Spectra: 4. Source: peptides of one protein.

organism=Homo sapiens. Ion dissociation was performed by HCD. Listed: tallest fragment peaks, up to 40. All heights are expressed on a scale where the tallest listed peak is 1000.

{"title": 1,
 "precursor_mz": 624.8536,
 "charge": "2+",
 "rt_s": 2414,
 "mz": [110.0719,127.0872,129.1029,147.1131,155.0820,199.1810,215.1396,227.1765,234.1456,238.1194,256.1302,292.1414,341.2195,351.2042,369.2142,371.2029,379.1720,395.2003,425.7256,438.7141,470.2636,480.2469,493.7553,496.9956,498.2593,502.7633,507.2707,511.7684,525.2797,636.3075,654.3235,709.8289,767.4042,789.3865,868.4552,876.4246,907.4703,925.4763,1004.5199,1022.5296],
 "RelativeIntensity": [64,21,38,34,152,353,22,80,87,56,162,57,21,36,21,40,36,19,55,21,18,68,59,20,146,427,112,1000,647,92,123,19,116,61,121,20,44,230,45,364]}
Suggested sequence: LIPGTLEPGHSK (confidence 99%)
Annotation:
- imm(H), 110.0719
- internal PG-CO, 127.0872
- y1-H2O, 129.1029
- y1, 147.1131
- internal PG, 155.0820
- a2, 199.1810
- internal TL, 215.1396
- b2, 227.1765
- y2, 234.1456
- internal PGT-H2O, 238.1194
- internal PGT, 256.1302
- internal PGH, 292.1414
- internal IPGT, 369.2142
- y3, 371.2029
- internal PGHS, 379.1720
- y8-H2O 2+, 425.7256
- internal PGTLE, 498.2593
- y10-H2O 2+, 502.7633
- y5-H2O, 507.2707
- y10 2+, 511.7684
- y5, 525.2797
- y6-H2O, 636.3075
- y6, 654.3235
- y7, 767.4042
- y8, 868.4552
- y9-H2O, 907.4703
- y9, 925.4763
- y10-H2O, 1004.5199
- y10, 1022.5296

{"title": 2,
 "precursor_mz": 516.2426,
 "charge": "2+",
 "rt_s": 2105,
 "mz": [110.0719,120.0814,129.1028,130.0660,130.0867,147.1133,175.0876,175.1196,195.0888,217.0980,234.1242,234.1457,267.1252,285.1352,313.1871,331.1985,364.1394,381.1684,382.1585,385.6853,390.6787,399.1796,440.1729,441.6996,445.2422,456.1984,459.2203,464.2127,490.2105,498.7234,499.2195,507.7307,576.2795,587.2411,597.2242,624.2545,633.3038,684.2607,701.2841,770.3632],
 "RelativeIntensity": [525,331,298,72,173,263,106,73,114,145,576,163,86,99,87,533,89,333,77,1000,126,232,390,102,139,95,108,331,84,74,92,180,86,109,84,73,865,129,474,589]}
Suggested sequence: NFHGMNPSK (confidence 99%)
Annotation:
- imm(H), 110.0719
- imm(F), 120.0814
- y1-H2O, 129.1028
- y1-NH3, 130.0867
- y1, 147.1133
- internal HG, 195.0888
- a2, 234.1242
- y2, 234.1457
- internal FH, 285.1352
- y3-H2O, 313.1871
- y3, 331.1985
- b3-H2O, 381.1684
- y7 2+, 385.6853
- b3, 399.1796
- internal HGMN, 440.1729
- y4, 445.2422
- b4, 456.1984
- y8 2+, 459.2203
- precursor-NH3 2+, 507.7307
- y5, 576.2795
- b5, 587.2411
- y6, 633.3038
- b6-NH3, 684.2607
- b6, 701.2841
- y7, 770.3632

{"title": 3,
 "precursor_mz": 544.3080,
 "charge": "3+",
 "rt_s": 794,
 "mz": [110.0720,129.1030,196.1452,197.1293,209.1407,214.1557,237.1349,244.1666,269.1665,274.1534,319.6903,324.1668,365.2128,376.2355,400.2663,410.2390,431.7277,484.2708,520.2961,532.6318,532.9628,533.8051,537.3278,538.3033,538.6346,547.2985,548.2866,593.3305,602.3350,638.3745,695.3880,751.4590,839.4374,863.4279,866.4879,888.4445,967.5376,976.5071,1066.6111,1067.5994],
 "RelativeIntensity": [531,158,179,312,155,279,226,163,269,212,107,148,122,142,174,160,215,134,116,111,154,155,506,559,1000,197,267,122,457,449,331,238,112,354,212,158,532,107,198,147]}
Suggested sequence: QLSVHVTDLTHRPK (confidence 99%)
Annotation:
- imm(H), 110.0720
- y1-H2O, 129.1030
- internal VH-CO, 209.1407
- a2, 214.1557
- internal VH, 237.1349
- y2, 244.1666
- y4 2+, 269.1665
- b5-H2O 2+, 274.1534
- y5 2+, 319.6903
- internal SVH, 324.1668
- y6 2+, 376.2355
- y3, 400.2663
- b4-H2O, 410.2390
- b8-H2O 2+, 431.7277
- y8 2+, 484.2708
- y4-NH3, 520.2961
- y9 2+, 533.8051
- y4, 537.3278
- precursor-H2O 3+, 538.3033
- precursor-NH3 3+, 538.6346
- b5-H2O, 547.2985
- b5-NH3, 548.2866
- y10-H2O 2+, 593.3305
- y10 2+, 602.3350
- y5, 638.3745
- y12 2+, 695.3880
- y6, 751.4590
- b8-NH3, 863.4279
- y7, 866.4879
- y8, 967.5376
- b9-NH3, 976.5071
- y9, 1066.6111

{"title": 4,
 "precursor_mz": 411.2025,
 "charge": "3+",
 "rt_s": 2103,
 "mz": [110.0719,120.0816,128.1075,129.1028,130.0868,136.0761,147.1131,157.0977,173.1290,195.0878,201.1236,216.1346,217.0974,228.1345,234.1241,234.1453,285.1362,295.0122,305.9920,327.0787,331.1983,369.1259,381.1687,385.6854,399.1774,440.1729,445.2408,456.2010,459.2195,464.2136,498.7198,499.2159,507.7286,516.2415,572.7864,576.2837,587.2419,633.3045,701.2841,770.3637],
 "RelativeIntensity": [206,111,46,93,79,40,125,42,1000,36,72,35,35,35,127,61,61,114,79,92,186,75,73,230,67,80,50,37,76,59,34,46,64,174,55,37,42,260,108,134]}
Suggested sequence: SLNFHGMNPSK (confidence 99%)
Annotation:
- imm(H), 110.0719
- imm(F), 120.0816
- y1-H2O, 129.1028
- y1-NH3, 130.0868
- y1, 147.1131
- y3-H2O 2+, 157.0977
- a2, 173.1290
- internal HG, 195.0878
- b2, 201.1236
- y2-H2O, 216.1346
- internal LN, 228.1345
- y2, 234.1453
- internal FH, 285.1362
- y3, 331.1983
- y7 2+, 385.6854
- internal NFH, 399.1774
- internal HGMN, 440.1729
- y4, 445.2408
- internal NFHG, 456.2010
- y8 2+, 459.2195
- y9-NH3 2+, 507.7286
- y9 2+, 516.2415
- y10 2+, 572.7864
- y5, 576.2837
- y6, 633.3045
- y7, 770.3637

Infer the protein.
Myeloid cell surface antigen CD33 (CD33, P20138).

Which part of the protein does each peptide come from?
QLSVHVTDLTHRPK (133-146), LIPGTLEPGHSK (148-159), SLNFHGMNPSK (342-352), NFHGMNPSK (344-352).

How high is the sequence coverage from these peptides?
The covered part amounts to 37 of 364 residues (10%).